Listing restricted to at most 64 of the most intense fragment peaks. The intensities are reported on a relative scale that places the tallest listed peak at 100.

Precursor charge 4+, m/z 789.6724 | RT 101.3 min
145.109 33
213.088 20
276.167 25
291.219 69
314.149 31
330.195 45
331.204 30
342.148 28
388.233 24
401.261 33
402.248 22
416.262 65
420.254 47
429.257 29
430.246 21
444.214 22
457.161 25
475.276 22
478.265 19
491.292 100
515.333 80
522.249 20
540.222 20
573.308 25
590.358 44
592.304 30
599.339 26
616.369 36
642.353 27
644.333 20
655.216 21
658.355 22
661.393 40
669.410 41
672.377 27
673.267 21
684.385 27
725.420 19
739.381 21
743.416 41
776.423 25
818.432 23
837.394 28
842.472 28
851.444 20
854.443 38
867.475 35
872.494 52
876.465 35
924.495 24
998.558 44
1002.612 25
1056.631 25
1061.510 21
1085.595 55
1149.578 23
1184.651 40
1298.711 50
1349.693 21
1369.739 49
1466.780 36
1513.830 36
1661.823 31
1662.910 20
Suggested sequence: (+144.10)-VTAVTAGQLASSHVITAAPDEDTDAVAEK(+144.10), probability 0.90
Elemental formula: C129[13C]6H223N35[15N]2O49; Calculated monoisotopic mass: 3154.6237 Da; Explained intensity: 39%; Bond coverage: 13 of 28; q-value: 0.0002
Peak assignments:
* 145.109 = whole tag
* 291.219 = y1
* 331.204 = y5++
* 402.248 = y2-H2O
* 416.262 = b3
* 420.254 = y2
* 491.292 = y3
* 515.333 = b4
* 590.358 = y4
* 616.369 = b5
* 661.393 = y5
* 669.410 = b6-H2O
* 684.385 = b13++
* 776.423 = y6
* 867.475 = b17-H2O++
* 872.494 = b8
* 1056.631 = b10
* 1466.780 = b14
* 1662.910 = b16-H2O
Looks chimeric with: (+144.10)-ANVSGVALGM(+15.99)IETR [z=2] - y2 276.167, b3 429.257, b5 573.308, b6 672.377, b7 743.416

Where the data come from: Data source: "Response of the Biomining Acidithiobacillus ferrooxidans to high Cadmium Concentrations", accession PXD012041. Source organism: Acidithiobacillus ferrooxidans ATCC 53993. Conditions of this sample: strain: ATCC 53993; material: cells; itraq mix: control (114), adapted to 100 mM CdSO4 (115), 60 min shock in 75 mM CdSO4 (116). For digestion, trypsin was used. Acquisition was done on TripleTOF 5600.